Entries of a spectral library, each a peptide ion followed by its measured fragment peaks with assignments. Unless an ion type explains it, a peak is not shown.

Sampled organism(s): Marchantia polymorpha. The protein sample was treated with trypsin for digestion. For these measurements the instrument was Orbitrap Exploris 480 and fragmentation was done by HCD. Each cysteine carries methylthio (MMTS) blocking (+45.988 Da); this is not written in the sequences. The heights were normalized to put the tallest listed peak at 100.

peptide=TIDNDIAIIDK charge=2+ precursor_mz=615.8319
129.102 = 7 [y1-H2O] / 187.144 = 100 [a2] / 197.129 = 7 [b2-H2O] / 215.139 = 18 [b2] / 262.139 = 9 [y2] / 375.223 = 7 [y3] / 488.307 = 6 [y4] / 559.345 = 7 [y5] / 1016.521 = 22 [y9]
How sure: high, 99%